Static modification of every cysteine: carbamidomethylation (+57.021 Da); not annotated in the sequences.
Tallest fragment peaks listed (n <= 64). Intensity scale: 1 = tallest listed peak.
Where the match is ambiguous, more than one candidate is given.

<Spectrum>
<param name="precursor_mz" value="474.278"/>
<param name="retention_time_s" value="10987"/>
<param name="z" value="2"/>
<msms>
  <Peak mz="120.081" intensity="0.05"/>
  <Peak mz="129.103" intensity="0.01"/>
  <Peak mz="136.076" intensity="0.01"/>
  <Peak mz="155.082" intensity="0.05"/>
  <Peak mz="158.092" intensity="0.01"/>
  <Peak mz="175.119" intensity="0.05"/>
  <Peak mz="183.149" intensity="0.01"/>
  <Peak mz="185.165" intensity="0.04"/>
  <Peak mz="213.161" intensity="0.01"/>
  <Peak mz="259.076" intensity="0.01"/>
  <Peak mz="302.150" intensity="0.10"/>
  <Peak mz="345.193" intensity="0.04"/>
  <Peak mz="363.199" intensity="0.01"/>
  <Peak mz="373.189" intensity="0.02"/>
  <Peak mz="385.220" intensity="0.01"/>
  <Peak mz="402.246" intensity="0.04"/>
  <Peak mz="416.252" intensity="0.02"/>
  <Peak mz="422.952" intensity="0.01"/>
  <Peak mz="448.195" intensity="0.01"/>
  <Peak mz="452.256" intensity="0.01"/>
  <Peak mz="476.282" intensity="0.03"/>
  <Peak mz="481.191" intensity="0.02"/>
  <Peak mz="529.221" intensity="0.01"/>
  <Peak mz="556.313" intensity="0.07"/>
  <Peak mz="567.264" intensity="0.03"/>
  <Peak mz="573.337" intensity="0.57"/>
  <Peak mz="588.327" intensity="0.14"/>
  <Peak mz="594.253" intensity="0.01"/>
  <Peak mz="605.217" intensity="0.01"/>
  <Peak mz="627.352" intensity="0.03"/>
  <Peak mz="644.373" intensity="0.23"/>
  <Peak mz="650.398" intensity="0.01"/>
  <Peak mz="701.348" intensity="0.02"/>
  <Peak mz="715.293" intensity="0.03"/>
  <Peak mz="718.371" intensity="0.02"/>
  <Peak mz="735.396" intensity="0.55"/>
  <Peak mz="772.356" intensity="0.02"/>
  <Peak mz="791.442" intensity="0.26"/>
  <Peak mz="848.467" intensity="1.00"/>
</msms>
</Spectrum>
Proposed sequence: VLFWNLR, 0.99
Modifications: none | Elemental formula: C47H70N12O9 | Calculated monoisotopic mass: 946.5389 Da | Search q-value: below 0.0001 | Order not shown by the fragments: V1-L2, N5-L6
What each peak is:
y5+	735.396
y4+	588.327
y1+	175.119
imm. F	120.081
y3+	402.246
a2+	185.165
y5-NH3+	718.371
y3-NH3+	385.220
b2+	213.161
y1-NH3+	158.092

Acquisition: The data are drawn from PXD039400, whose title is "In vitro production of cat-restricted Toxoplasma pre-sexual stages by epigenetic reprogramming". Species in the dataset: Homo sapiens and Toxoplasma gondii RH. Experimental condition: strain: RH AP2XII-1 mAID / AP2XI-2 mAID; material: infected human foreskin fibroblast cells; genotype: AP2XII-1 and AP2XI-2 conditional double knockdown (auxin-inducible degron); treatment: indole-3-acetic acid (AP2 depletion); time: 48 h; medium: DMEM with 10% fetal bovine serum. enzyme=trypsin. MS instrument: Q Exactive HF.